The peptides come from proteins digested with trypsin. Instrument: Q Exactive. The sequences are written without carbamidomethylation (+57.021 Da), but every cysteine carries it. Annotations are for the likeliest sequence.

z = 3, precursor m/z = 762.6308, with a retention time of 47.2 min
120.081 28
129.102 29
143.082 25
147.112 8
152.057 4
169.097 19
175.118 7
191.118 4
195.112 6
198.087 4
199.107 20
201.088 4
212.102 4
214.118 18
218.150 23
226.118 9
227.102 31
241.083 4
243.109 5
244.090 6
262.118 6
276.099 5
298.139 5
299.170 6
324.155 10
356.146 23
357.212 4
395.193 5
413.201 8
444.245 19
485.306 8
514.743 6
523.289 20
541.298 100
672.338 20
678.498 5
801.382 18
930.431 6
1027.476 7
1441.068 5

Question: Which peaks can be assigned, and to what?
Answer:
| m/z | ion |
|---|---|
| 147.112 | y1 |
| 218.150 | y2 |
| 444.245 | y4 |
| 541.298 | y5 |
| 672.338 | y6 |
| 801.382 | y7 |
| 930.431 | y8 |
| 1027.476 | y9 |
| 143.082 | b2 |
| 214.118 | b3 |
| 129.102 | y1-H2O |
| 523.289 | y5-H2O |
| 195.112 | PP internal |
| 199.107 | EP-CO internal |
| 201.088 | EA internal |
| 227.102 | EP internal |
| 244.090 | NE internal |
| 262.118 | FN internal |
| 298.139 | PEA internal |
| 324.155 | PPE internal |
| 356.146 | EPE internal |
| 395.193 | PPEA internal |
| 120.081 | imm(F) |

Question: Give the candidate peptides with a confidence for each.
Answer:
1. AAAFNEDEDS(+79.97)EPEEMPPEAK, probability 99%

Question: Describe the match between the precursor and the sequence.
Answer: m/z calculated: 762.6312. Resulting error: -0.6 ppm.

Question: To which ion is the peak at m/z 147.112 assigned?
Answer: You are looking at y1 at m/z 147.112, which corresponds to the last residue (K), charge 1+.

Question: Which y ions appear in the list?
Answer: y1, y2, y4, y5, y6, y7, y8 and y9.

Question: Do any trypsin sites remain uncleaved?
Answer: It has none.